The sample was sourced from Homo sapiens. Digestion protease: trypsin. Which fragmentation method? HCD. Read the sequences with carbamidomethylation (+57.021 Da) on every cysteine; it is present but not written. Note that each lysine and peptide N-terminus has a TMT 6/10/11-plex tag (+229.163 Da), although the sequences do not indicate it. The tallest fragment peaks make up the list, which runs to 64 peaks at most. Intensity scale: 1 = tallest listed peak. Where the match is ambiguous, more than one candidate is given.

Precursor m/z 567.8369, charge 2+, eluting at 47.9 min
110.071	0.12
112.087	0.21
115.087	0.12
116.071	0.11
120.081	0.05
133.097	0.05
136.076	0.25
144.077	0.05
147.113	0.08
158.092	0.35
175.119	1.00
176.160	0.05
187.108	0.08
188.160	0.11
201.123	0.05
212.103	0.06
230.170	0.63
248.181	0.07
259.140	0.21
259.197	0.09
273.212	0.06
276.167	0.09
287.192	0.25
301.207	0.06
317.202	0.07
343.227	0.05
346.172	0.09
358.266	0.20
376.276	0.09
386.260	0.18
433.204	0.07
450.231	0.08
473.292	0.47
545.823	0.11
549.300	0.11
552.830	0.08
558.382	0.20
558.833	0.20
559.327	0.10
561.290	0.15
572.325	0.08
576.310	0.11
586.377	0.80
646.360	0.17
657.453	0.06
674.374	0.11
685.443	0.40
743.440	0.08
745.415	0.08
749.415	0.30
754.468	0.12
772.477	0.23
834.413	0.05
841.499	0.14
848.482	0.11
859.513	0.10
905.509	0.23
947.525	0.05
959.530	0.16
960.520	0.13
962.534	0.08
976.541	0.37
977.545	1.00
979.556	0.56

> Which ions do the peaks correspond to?
112.087 imm. R-NH3
158.092 y1-NH3
175.119 y1
187.108 int(VS)
201.123 int(SI)
230.170 intact tag
259.140 y2-NH3
259.197 a1
276.167 y2
287.192 b1
346.172 y3-NH3
358.266 a2
386.260 b2
433.204 y4-NH3
450.231 y4
473.292 b3
549.300 y5
558.382 a4
558.833 precursor-H2O²⁺
559.327 precursor-NH3²⁺
586.377 b4
657.453 a5
685.443 b5
749.415 y7
754.468 b6-H2O
772.477 b6
841.499 b7-H2O
848.482 y8
859.513 b7

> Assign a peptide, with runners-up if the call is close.
GVSIVSSTR (prob. 99%)

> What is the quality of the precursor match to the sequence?
Using the theoretical m/z of 567.8376, one obtains an error of -1.3 ppm.

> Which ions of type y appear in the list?
y1, y2, y4, y5, y7 and y8.

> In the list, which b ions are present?
b1, b2, b3, b4, b5, b6 and b7.